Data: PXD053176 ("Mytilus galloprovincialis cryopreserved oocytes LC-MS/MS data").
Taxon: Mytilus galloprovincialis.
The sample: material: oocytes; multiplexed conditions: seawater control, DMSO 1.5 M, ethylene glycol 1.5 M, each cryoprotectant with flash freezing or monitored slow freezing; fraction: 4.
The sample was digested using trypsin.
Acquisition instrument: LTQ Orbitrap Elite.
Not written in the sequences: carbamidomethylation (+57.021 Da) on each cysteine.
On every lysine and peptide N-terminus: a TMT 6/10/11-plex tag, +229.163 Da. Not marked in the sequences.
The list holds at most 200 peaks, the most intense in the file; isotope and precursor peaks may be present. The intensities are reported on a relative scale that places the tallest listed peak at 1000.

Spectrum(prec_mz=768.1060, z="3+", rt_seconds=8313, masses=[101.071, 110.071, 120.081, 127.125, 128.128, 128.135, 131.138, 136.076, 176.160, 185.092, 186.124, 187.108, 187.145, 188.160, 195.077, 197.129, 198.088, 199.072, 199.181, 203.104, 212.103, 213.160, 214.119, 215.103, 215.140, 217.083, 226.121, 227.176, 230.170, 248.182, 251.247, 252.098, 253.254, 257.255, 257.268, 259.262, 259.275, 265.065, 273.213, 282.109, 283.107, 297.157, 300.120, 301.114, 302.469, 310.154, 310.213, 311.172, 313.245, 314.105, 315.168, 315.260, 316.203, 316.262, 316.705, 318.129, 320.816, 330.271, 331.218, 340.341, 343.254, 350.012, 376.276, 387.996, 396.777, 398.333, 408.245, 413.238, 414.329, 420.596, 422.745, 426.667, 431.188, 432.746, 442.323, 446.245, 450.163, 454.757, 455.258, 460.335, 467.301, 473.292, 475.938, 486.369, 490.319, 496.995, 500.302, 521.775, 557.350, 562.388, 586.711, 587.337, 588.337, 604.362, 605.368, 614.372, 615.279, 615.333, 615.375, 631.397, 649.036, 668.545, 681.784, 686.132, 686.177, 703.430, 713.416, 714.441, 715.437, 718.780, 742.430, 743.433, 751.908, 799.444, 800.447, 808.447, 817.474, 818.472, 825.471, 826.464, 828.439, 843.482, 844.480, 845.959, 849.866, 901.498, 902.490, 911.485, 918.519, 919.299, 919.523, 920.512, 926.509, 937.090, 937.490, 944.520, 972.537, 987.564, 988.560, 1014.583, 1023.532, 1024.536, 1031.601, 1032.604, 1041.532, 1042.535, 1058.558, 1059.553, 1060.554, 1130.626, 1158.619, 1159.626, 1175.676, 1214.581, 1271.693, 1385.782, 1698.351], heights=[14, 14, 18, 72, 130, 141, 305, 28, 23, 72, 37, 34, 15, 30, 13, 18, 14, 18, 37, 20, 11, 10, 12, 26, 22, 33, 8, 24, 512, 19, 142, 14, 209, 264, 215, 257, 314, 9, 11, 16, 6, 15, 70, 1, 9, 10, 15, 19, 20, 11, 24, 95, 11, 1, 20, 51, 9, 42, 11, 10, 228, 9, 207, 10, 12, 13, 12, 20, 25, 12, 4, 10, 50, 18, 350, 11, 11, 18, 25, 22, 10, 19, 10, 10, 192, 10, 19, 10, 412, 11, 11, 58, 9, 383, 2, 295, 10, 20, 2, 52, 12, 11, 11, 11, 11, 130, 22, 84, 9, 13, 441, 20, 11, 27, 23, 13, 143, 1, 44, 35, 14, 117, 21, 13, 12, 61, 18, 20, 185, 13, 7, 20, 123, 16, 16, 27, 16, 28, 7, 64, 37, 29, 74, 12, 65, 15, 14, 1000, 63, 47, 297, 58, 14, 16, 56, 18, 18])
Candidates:
1. IVN(+0.98)GQTTDVILTNVNNK | 99%
Calculated mass: 2301.2946 Da | Mass error: +0.7 ppm | Backbone bonds with an ion: 16 of 16 | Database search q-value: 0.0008 | Precursor neutral mass: 2301.296 Da | Residues the ladder does not order: none
Interpreted peaks: imm. Q 101.07 | tag reporter 127.13 | tag reporter 128.13 | tag reporter 128.14 | tag reporter 131.14 | int(TT-18) 185.09 | int(NV-28) 186.12 | int(VN(+0.98)-28) 187.11 | int(LT-28) 187.15 | int(LT-18) 197.13 | int(TD-18) 199.07 | int(IL-28) 199.18 | int(TT) 203.10 | int(VI) 213.16 | int(NV) 214.12 | int(VN(+0.98)) 215.10 | int(LT) 215.14 | int(TD) 217.08 | int(IL) 227.18 | intact tag 230.17 | int(TNV-18) 297.16 | int(TTD-18) 300.12 | int(N(+0.98)GQ) 301.11 | int(TNV) 315.17 | a1 315.26 | a1 13C 316.26 | int(TTD) 318.13 | b1 343.25 | y1 376.28 | a2 414.33 | b2 442.32 | y2-17 473.29 | y2 490.32 | b3 557.35 | y3-17 587.34 | y3-17 13C 588.34 | y3 604.36 | y3 13C 605.37 | b4 614.37 | b4 13C 615.38 | y4 703.43 | b5 742.43 | b5 13C 743.43 | y5 817.47 | y5 13C 818.47 | b6-18 825.47 | b6 843.48 | b6 13C 844.48 | y6-17 901.50 | y6 918.52 | y6 13C 919.52 | b7-18 926.51 | b7 944.52 | y7-17 1014.58 | y7 1031.60 | y7 13C 1032.60 | b8-18 1041.53 | b8-18 13C 1042.54 | b8 1059.55 | b8 13C 1060.55 | a9 1130.63 | b9 1158.62 | b9 13C 1159.63 | b10 1271.69